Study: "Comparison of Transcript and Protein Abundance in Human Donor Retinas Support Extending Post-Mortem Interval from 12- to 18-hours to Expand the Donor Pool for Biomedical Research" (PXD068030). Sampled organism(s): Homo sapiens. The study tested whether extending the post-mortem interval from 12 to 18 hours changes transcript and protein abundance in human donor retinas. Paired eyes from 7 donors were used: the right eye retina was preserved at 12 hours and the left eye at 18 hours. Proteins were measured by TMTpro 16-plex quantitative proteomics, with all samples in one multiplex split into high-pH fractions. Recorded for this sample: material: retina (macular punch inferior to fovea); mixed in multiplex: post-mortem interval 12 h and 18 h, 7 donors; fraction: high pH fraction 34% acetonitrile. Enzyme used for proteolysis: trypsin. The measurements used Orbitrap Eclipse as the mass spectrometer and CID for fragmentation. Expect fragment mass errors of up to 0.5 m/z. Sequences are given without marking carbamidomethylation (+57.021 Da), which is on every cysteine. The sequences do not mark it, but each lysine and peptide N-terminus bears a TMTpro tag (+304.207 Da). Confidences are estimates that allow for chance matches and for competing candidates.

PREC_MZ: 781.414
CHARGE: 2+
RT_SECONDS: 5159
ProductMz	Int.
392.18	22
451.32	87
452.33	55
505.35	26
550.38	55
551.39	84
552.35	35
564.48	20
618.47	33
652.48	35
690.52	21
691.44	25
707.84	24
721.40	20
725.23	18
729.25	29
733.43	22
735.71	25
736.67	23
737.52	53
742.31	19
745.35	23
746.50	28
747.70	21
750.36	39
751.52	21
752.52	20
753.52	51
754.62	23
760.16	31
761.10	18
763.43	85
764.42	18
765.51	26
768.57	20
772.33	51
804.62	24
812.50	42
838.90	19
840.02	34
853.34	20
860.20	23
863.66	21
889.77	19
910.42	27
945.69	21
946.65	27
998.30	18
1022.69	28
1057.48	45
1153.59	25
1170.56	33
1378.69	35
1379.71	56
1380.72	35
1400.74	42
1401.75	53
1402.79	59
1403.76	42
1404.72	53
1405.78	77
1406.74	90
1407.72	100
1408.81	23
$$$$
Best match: SIFCPLMSFR
Probability: 90%
Mods: only the fixed ones
Molecular formula: C65[13C]7H113N15[15N]2O17S2
Theoretical neutral mass: 1560.8117 Da
Backbone bonds with an ion: 6 of 9
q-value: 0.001
Protein match: WD repeat-containing protein 13 (WDR13, Q9H1Z4)
Protein positions: 410-419
Protein's organism: Homo sapiens
Fragment matches: y(6)+ (750.36); y(7)+ (910.42); y(8)+ (1057.48); y(9)+ (1170.56); b(1)+ (392.18); b(2)+ (505.35); b(3)+ (652.48); b(4)+ (812.50); b(6)+ (1022.69); b(7)+ (1153.59); y(6)-NH3+ (733.43); precursor-H2O++ (772.33); y(6)+ isotope (751.52)